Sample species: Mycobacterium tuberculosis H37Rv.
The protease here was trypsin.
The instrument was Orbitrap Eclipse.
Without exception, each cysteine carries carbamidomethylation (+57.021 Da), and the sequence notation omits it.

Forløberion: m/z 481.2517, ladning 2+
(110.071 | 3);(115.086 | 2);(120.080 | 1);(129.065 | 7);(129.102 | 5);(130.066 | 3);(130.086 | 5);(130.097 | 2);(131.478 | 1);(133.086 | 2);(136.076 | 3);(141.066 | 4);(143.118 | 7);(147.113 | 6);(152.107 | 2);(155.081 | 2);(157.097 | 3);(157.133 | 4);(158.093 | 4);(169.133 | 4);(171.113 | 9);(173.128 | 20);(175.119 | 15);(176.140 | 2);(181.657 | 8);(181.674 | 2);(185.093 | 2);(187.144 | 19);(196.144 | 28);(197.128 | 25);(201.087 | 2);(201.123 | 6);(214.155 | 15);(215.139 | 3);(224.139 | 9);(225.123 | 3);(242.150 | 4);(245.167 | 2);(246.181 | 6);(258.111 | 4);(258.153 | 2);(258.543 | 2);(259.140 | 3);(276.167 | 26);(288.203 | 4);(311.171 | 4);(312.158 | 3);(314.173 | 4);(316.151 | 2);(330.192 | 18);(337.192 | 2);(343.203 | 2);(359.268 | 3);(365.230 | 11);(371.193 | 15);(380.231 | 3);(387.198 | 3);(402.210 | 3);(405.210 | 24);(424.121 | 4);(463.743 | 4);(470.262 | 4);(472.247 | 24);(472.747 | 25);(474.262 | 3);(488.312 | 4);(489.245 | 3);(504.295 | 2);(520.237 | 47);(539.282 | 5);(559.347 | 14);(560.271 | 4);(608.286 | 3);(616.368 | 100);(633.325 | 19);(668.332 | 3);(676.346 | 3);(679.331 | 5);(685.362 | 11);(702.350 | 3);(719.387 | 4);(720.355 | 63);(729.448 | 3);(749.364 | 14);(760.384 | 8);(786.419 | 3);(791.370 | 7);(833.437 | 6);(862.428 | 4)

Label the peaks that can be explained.
175.119 is y1 | 276.167 is y2 | 405.210 is y3 | 520.237 is y4 | 633.325 is y5 | 720.355 is y6 | 833.437 is y7 | 242.150 is b2 | 158.093 is y1-NH3 | 259.140 is y2-NH3 | 387.198 is y3-H2O | 224.139 is b2-H2O | 225.123 is b2-NH3 | 311.171 is b3-H2O | 312.158 is b3-NH3 | 539.282 is b5-H2O | 668.332 is b6-H2O | 214.155 is a2 | 472.247 is p-H2O 2+ | 316.151 is SLD internal | 472.747 is p-H2O 2+ 13C

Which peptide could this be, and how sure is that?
{"QLSLDETR": 0.99}

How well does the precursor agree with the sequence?
From the calculated m/z, 481.2511, an error of +1.3 ppm follows.

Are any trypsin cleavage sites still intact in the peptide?
No missed cleavages.